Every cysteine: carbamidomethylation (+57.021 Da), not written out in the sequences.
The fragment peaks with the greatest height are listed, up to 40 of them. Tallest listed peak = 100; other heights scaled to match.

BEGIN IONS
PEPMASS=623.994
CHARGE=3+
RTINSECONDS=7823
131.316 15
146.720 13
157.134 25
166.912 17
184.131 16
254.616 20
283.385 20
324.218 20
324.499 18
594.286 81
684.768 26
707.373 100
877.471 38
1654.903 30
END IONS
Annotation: 594.286 is y5; 707.373 is y6 +L; 877.471 is y8 +GI; 157.134 is a2
Best match: ALFGVYDNIGILGNFEK
Confidence in the match: 60%
Observed mass: 1868.960 Da

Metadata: Biological source: Mus musculus. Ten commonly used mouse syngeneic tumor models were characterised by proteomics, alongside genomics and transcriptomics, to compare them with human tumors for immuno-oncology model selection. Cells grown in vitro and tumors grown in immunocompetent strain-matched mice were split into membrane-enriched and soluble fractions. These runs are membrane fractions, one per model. Sample conditions: strain: 4T1; tumor type: breast cancer; extract: membrane-enriched fraction. Peptides were generated by digestion with trypsin. The mass spectrometer used was Q Exactive, with HCD as the fragmentation method.